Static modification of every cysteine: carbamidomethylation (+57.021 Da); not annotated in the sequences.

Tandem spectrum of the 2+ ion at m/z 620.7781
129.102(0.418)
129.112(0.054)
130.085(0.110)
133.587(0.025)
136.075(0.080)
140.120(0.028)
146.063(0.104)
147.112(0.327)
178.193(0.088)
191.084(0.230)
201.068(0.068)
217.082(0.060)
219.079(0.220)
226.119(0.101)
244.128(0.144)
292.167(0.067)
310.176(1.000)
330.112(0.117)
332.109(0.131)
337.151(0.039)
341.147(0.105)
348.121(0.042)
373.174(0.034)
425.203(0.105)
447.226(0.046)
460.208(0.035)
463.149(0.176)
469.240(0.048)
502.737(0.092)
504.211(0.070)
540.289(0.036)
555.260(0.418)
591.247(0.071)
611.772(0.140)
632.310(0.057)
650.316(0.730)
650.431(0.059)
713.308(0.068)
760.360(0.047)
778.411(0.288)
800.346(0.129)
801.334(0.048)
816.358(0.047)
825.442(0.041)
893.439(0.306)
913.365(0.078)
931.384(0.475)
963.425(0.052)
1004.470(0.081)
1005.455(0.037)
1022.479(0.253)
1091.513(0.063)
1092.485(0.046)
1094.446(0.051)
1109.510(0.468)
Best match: MSEDKPQDYK
Estimated probability: 99%
Modifications: none
Chemical formula: C52H81N13O20S
Theoretical neutral mass: 1239.5442 Da
Intensity explained: 89%
Cleavages seen: 8 of 9
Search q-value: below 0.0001
Organism: Homo sapiens
Measured neutral mass: 1239.542 Da
Residues whose order the peaks leave open: P6-Q7
Assignments:
  129.102 y1-18
  130.085 y1-17
  136.075 imm(Y)
  147.112 y1
  191.084 a2
  201.068 b2-18
  217.082 internal SE
  219.079 b2
  226.119 internal PQ
  244.128 internal DK
  292.167 y2-18
  310.176 y2
  330.112 b3-18
  332.109 internal SED
  341.147 internal PQD
  348.121 b3
  373.174 internal EDK
  425.203 y3
  447.226 y7^2
  463.149 b4
  469.240 internal DKPQ
  502.737 y8-18^2
  504.211 internal PQDY
  555.260 y9^2
  591.247 b5
  611.772 parent-18^2
  632.310 y5-18
  650.316 y5
  778.411 y6
  816.358 b7
  893.439 y7
  913.365 b8-18
  931.384 b8
  1004.470 y8-18
  1005.455 y8-17
  1022.479 y8
  1092.485 y9-17
  1094.446 b9
  1109.510 y9

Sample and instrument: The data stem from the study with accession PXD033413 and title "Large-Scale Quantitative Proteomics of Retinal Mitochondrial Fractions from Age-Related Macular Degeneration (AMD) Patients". Species: Homo sapiens. The sample: material: retinal pigment epithelium, organelle-enriched fraction; clinical group: no AMD (Minnesota Grading System stage 1). The peptides come from proteins digested with trypsin. The peptides were measured on Orbitrap Fusion Lumos.